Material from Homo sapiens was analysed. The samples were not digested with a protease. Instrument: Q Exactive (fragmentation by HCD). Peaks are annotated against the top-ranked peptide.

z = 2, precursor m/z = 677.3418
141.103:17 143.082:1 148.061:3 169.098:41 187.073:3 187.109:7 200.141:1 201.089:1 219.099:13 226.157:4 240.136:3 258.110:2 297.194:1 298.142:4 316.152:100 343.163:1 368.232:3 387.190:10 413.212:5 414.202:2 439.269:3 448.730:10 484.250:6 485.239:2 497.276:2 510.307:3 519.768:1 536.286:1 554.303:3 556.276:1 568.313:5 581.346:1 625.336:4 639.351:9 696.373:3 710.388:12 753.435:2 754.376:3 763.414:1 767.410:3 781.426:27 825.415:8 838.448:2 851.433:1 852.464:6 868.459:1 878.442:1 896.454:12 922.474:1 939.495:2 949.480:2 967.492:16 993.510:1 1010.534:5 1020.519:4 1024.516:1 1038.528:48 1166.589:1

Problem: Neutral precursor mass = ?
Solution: Multiplying (m/z − 1.00728) by 2 gives a neutral mass of 1352.669 Da.

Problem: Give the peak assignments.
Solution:
148.061  y1
219.099  y2
316.152  y3
387.190  y4
187.073  b2
258.110  b3
554.303  b6
625.336  b7
754.376  b8
825.415  b9
413.212  b9²⁺
896.454  b10
448.730  b10²⁺
967.492  b11
484.250  b11²⁺
1038.528  b12
519.768  b12²⁺
201.089  y2-H2O
298.142  y3-H2O
536.286  b6-H2O
878.442  b10-H2O
949.480  b11-H2O
1020.519  b12-H2O
868.459  a10
939.495  a11
1010.534  a12
141.103  AP-CO internal
143.082  AA internal
169.098  AP internal
200.141  KA internal
226.157  PK internal
240.136  AAP internal
297.194  APK internal
343.163  AAEA internal
368.232  APKA internal
497.276  PKAAE internal
568.313  PKAAEA internal

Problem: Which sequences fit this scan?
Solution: {"GEAPKAAEAAAAPAE": 0.99}

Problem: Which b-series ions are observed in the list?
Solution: b2, b3, b6, b7, b8, b9, b10, b11 and b12.

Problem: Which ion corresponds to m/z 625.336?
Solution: It is b7 at m/z 625.336: the first 7 residues (GEAPKAA), charge 1+.